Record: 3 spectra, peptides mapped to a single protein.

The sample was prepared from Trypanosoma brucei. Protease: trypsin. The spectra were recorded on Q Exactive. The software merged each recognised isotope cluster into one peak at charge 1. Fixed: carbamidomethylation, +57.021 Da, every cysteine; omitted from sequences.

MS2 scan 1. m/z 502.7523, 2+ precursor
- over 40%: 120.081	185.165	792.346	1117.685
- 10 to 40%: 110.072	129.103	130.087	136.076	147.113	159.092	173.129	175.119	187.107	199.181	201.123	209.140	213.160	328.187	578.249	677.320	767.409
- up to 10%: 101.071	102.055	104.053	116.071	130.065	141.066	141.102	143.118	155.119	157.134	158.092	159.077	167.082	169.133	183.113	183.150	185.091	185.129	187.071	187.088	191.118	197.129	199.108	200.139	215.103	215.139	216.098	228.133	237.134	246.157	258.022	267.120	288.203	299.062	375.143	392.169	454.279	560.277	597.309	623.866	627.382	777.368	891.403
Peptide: LVDVWCGR - 0.99
Matched peaks:
y1-17 158.092
immonium W 159.092
y1 175.119
a2 185.165
b2 213.160
b3 328.187
y3-17 375.143
y3 392.169
y4 578.249
y5 677.320
y6 792.346

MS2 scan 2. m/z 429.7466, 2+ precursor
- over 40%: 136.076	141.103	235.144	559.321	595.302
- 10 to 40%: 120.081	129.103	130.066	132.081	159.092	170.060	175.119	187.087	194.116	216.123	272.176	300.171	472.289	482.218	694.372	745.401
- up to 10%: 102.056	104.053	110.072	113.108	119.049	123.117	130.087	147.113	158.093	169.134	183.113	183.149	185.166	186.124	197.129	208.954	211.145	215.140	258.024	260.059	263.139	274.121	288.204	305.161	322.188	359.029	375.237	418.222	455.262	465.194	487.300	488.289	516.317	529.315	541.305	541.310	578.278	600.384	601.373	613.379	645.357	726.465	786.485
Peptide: LWSPSLR - 0.99
Matched peaks:
y1-17 158.093
immonium W 159.092
y1 175.119
a2 272.176
y2 288.204
b2 300.171
y3 375.237
y4-17 455.262
y4 472.289
y5-18 541.310
y5 559.321
y6 745.401

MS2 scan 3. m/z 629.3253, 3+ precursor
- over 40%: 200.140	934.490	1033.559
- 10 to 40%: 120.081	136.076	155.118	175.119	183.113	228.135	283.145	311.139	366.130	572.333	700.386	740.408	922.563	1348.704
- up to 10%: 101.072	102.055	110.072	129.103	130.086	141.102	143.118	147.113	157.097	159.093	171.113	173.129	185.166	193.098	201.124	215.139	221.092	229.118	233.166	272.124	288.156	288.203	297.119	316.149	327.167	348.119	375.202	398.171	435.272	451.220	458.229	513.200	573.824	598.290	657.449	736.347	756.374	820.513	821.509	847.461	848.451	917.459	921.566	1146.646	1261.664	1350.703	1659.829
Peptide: NIFYSDIVSFQHFLR - 0.99
Matched peaks:
immonium Q 101.072
immonium H 110.072
immonium F 120.081
immonium Y 136.076
y1 175.119
a2 200.140
internal DI-28 201.124
b2 228.135
internal DI 229.118
internal FY-28 283.145
y2 288.203
internal FY 311.139
internal SDI 316.149
internal YSD-18 348.119
internal YSD 366.130
b3 375.202
internal FYS 398.171
y3 435.272
internal FYSD 513.200
y4 572.333
y9^2 573.824
y5 700.386
y6 847.461
y7-17 917.459
y7 934.490
y8 1033.559
y9 1146.646
y10 1261.664
y11 1348.704

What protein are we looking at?
ubiquitinyl hydrolase 1 (Tb09.211.4910, Q38D19).

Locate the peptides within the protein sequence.
LWSPSLR (93-99), NIFYSDIVSFQHFLR (775-789), LVDVWCGR (990-997).

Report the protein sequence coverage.
Coverage by residue: 30 of 1161 (3%).